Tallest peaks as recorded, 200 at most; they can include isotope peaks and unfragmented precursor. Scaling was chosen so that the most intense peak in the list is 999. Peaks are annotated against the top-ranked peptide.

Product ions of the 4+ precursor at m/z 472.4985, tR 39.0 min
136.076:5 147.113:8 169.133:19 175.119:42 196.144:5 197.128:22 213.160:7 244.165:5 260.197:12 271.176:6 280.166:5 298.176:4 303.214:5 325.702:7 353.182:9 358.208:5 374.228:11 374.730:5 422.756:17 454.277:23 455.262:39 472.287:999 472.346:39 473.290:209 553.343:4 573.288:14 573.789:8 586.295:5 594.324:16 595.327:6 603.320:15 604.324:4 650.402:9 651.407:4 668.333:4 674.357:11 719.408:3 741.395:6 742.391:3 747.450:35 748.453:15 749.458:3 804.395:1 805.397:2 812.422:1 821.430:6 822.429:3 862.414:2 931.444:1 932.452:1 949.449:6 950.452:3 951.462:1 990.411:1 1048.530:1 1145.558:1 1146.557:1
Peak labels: y1 +K at 147.11; y5 at 668.33; y6 +H at 805.40; y7 +G at 862.41; y8 +S at 949.45; y9 +V at 1048.53; y10 +P at 1145.56; y10++ at 573.29; y8-H2O at 931.44; imm(Y) at 136.08; y10++ isotope at 573.79; y8 isotope at 950.45; y8 2nd isotope at 951.46; y10 isotope at 1146.56
Candidate: TSILAAANPVSGHYDRSK
Match confidence: 0.90
Elemental formula: C81H131N25O27
Explained intensity: 3%
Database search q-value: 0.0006
Protein's organism: Mus musculus
Residues whose order the peaks leave open: T1-N8, Y14-S17

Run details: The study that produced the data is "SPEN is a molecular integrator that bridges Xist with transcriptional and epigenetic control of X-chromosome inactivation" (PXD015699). Species: Mus musculus. Sample details: material: nuclear extract; extract: GFP-trap immunoprecipitate. The protease here was trypsin. Fragmentation: HCD; instrument: Q Exactive HF-X.